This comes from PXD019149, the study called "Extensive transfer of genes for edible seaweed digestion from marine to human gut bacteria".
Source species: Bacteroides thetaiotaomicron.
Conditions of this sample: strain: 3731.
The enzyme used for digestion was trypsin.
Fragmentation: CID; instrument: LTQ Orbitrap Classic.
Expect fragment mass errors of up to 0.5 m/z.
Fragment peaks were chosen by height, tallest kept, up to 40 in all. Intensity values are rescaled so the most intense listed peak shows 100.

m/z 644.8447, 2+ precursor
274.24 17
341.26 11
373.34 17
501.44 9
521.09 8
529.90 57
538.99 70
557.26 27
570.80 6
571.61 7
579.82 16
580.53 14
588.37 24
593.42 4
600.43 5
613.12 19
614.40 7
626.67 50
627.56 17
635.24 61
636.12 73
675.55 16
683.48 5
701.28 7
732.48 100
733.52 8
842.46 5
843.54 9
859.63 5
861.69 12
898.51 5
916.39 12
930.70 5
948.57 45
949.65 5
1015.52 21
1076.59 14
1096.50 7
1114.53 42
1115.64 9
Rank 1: LVQSEGSSQVVR
Posterior probability: 0.99
Modifications: none; Calculated monoisotopic mass: 1287.6783 Da; Precursor error: -2.7 ppm; Explained intensity: 74%; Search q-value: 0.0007; Measured neutral mass: 1287.675 Da; Residues whose order the peaks leave open: L1-V2
Assigned peaks: 274.24 (y(2)), 341.26 (b(3)), 373.34 (y(3)), 501.44 (y(4)), 529.90 (y(10)-H2O^2), 538.99 (y(10)^2), 557.26 (b(5)), 588.37 (y(5)), 614.40 (b(6)), 636.12 (precursor-H2O^2), 675.55 (y(6)), 683.48 (b(7)-H2O), 701.28 (b(7)), 732.48 (y(7)), 733.52 (y(7) iso1), 843.54 (y(8)-H2O), 861.69 (y(8)), 898.51 (b(9)-H2O), 916.39 (b(9)), 948.57 (y(9)), 949.65 (y(9) iso1), 1015.52 (b(10)), 1076.59 (y(10)), 1096.50 (b(11)-H2O), 1114.53 (b(11)), 1115.64 (b(11) iso1)